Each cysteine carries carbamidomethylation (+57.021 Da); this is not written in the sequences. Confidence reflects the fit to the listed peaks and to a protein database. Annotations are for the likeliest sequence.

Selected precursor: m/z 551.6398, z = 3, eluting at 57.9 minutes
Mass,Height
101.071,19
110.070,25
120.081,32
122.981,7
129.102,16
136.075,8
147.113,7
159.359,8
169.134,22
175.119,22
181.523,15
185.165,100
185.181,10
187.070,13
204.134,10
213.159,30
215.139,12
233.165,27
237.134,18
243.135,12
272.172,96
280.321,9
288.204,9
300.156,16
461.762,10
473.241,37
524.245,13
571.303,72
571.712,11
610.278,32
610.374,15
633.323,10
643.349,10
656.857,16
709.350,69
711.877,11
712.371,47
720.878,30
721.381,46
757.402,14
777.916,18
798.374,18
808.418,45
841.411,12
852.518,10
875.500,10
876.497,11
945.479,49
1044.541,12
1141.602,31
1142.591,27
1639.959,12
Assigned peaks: {"175.119": "y1 +R", "610.278": "y6", "709.350": "y7 +V", "808.418": "y8 +V", "945.479": "y9 +H", "473.241": "y9^2", "1044.541": "y10 +V", "1141.602": "y11 +P", "571.303": "y11^2", "720.878": "y14^2 +EGL", "213.159": "b2 +VL", "711.877": "y14-H2O^2", "712.371": "y14-NH3^2", "185.165": "a2", "187.070": "int. EG", "215.139": "int. LE-CO", "237.134": "int. VH", "243.135": "int. LE", "300.156": "int. LEG", "110.070": "Imm-H", "721.381": "y14^2 isotope"}
Peptide call: VLEGLPVHVVSSSSSR
Assignment confidence: 0.99
Modifications: none
Formula: C71H121N21O24
Calculated monoisotopic mass: 1651.8893 Da
Error: +5.0 ppm
Intensity explained: 59%
Organism: Toxoplasma gondii
Residues the ladder does not order: V1-L2, E3-L5

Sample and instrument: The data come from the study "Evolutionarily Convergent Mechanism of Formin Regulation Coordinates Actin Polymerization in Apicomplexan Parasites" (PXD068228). This one is from Toxoplasma gondii ME49. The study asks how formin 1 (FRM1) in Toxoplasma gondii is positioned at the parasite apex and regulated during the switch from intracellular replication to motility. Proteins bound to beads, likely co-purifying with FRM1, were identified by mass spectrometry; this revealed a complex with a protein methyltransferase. Recorded for this sample: strain: ME49; extract: in-gel tryptic digest. The enzyme used for digestion was trypsin. Which instrument? Orbitrap Eclipse.